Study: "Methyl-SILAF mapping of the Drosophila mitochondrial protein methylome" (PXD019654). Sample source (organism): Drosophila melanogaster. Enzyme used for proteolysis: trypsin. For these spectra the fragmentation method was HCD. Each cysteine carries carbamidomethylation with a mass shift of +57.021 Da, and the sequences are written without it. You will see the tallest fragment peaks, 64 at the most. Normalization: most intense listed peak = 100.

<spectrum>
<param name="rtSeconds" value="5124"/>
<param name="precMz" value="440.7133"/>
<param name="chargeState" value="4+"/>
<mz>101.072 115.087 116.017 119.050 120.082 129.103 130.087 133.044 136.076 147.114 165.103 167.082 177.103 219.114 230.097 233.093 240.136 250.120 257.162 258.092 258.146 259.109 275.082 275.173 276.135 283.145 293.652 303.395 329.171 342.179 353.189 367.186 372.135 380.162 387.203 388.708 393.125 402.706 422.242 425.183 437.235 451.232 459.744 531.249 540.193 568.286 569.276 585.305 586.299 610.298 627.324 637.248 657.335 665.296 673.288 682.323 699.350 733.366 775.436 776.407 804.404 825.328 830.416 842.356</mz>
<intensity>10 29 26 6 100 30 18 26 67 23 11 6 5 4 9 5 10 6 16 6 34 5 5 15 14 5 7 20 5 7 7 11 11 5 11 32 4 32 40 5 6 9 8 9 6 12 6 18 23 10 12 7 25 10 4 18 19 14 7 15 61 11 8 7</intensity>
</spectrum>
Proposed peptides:
1. KRGEDFAPCNYFQK	99%
Modifications: only the fixed ones; Chemical formula: C78H114N22O23S; Mass error: +5.3 ppm; Bonds covered: 9 of 13
Annotation: 101.072 = immonium Q, 120.082 = immonium F, 129.103 = y1-H2O, 130.087 = y1-NH3, 133.044 = immonium C(cam), 136.076 = immonium Y, 147.114 = y1, 219.114 = internal FA, 230.097 = internal PC-CO, 257.162 = y2-H2O, 258.092 = internal PC, 258.146 = y2-NH3, 275.082 = internal CN, 275.173 = y2, 276.135 = internal FQ, 293.652 = b5²⁺, 367.186 = b6²⁺, 372.135 = internal PCN, 402.706 = b7²⁺, 422.242 = y3, 425.183 = internal NYF, 451.232 = b8²⁺, 531.249 = b9²⁺, 568.286 = b5-H2O, 569.276 = b5-NH3, 585.305 = y4, 586.299 = b5, 682.323 = y5-NH3, 699.350 = y5, 733.366 = b6, 776.407 = a7, 804.404 = b7, 842.356 = y6-NH3